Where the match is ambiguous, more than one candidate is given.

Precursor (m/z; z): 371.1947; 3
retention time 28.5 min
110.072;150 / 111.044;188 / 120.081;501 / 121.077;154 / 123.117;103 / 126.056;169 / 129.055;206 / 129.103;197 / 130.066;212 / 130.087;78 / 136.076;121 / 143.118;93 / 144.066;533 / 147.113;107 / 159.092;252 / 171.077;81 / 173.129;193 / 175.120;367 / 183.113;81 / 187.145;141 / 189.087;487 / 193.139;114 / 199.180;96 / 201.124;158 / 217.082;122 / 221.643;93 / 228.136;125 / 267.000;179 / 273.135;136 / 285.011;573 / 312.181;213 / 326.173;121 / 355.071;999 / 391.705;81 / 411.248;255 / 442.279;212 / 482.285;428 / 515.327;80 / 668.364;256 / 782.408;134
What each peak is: {"175.120": "y1 +R", "312.181": "y2 +H", "411.248": "y3 +V", "482.285": "y4 +A", "668.364": "y5 +W", "782.408": "y6 +N", "391.705": "y6²⁺", "217.082": "b2 +DT", "326.173": "y5-NH3²⁺", "189.087": "a2", "110.072": "Imm-H", "159.092": "Imm-W"}
Interpretation: DTLNWAVHR
Reliability: almost certain
Modified residues: none; Calculated monoisotopic mass: 1110.5570 Da; Precursor error: +4.7 ppm; Explained intensity: 33%; Backbone bonds with an ion: 7 of 8; Order taken from the database: D1-T2

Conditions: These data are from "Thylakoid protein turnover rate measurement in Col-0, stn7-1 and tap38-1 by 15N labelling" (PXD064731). Species sampled: Arabidopsis thaliana. Experimental condition: strain: Col-0; genotype: wild type; treatment: 15N metabolic labelling. Digestion of the proteins employed trypsin. Instrument = Orbitrap Exploris 240; fragmentation = HCD.